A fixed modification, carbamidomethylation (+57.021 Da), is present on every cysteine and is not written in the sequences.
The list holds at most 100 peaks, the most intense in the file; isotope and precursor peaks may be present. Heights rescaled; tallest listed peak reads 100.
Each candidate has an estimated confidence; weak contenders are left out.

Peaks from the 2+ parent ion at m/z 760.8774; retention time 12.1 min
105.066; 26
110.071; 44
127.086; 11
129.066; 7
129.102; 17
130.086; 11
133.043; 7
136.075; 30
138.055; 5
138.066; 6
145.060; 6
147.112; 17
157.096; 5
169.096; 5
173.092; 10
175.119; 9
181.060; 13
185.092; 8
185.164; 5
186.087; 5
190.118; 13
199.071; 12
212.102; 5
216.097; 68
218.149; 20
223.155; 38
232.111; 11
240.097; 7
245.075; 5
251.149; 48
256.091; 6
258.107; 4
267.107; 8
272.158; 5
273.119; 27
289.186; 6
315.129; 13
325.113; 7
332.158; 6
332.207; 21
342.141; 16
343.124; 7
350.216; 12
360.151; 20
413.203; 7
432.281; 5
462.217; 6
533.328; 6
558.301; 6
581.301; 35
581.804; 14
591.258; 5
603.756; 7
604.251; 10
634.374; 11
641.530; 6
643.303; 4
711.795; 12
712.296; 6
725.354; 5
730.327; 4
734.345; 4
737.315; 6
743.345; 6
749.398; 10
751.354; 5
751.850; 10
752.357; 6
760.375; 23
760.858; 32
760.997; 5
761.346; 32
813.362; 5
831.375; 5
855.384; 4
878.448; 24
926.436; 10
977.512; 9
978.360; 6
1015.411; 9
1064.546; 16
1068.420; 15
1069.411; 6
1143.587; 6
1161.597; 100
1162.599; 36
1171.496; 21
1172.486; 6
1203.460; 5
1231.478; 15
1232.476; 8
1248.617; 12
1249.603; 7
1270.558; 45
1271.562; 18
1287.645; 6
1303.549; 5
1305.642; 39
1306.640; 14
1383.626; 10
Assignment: SQGSPSVEDTTTIAK
Probability: 99%
Next best: none
Molecular formula: C62H105N17O27 | Calculated mass: 1519.7366 Da | Precursor error: +2.4 ppm | Share of listed intensity explained: 43%
Peak annotations:
129.102,y1-H2O
130.086,y1-NH3
145.060,internal GS
147.112,y1
157.096,internal SP-CO
185.092,internal SP
186.087,internal QG
199.071,b2-NH3
216.097,b2
218.149,y2
245.075,internal ED
256.091,b3-NH3
273.119,b3
332.158,a4
342.141,b4-H2O
343.124,b4-NH3
360.151,b4
413.203,internal PSVE
432.281,y4
533.328,y5
581.301,y11^2
581.804,y11^2 13C
634.374,y6
643.303,b7
749.398,y7
878.448,y8
977.512,y9
1064.546,y10
1143.587,y11-H2O
1161.597,y11
1162.599,y11 13C
1287.645,y13-H2O
1305.642,y13
1306.640,y13 13C

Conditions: Organism: Canis lupus lupus. Experimental condition: material: periodontal ligament stem cells. The peptides come from proteins digested with trypsin. Spectrometer: Q Exactive.